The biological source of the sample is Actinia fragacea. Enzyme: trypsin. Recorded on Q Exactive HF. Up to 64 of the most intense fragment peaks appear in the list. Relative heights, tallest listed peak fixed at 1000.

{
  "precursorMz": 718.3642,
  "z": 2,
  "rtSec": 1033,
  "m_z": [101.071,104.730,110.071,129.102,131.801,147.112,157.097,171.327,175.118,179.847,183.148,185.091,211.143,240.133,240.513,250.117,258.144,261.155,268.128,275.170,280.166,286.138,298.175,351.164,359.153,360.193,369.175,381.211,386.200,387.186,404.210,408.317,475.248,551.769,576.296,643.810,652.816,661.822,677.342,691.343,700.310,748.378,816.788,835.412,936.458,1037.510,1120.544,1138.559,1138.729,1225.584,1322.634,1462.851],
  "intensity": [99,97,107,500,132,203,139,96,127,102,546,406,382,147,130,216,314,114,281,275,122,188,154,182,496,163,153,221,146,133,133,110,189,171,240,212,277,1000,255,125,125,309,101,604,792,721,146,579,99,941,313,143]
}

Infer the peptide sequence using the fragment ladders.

The precursor ion at m/z 718.3642 carries charge 2+, so its neutral mass is 1434.714 Da.

y series, reading in from the C-terminus, initial value water plus a proton (19.018):
y1 147.112: +128.094 = K
y2 275.170: +128.058 = Q
y3 404.210: +129.040 = E
y4 475.248: +71.038 = A
y5 576.296: +101.048 = T
y6 677.342: +101.046 = T
y7 748.378: +71.036 = A
y8 835.412: +87.034 = S
y9 936.458: +101.046 = T
y10 1037.510: +101.052 = T
y11 1138.559: +101.049 = T
y12 1225.584: +87.025 = S
y13 1322.634: +97.050 = P
Going from the last y ion to the whole peptide (MH+): 113.09 = L/I

b series from the N-terminal end, starting value H+ (1.007):
b2 211.143: +210.136 = perhaps L/I + P (order unknown)
b3 298.175: +87.032 = S

Assigned peptide LPSTTTSATTAEQK, theoretical mass 1434.720 Da. Note that the steps do not separate L from I.

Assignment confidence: 99%
Fragment assignments: imm Q 101.071; y(1)-H2O+ 129.102; y(1)+ 147.112; internal-PS-CO 157.097; a(2)+ 183.148; internal-PS 185.091; b(2)+ 211.143; y(2)-NH3+ 258.144; internal-PST-H2O 268.128; y(2)+ 275.170; b(3)-H2O+ 280.166; internal-PST 286.138; b(3)+ 298.175; b(4)-H2O+ 381.211; y(3)-H2O+ 386.200; y(3)-NH3+ 387.186; y(3)+ 404.210; y(4)+ 475.248; y(5)+ 576.296; y(13)-H2O++ 652.816; y(13)++ 661.822; y(6)+ 677.342; y(7)+ 748.378; y(8)+ 835.412; y(9)+ 936.458; y(10)+ 1037.510; y(11)-H2O+ 1120.544; y(11)+ 1138.559; y(12)+ 1225.584; y(13)+ 1322.634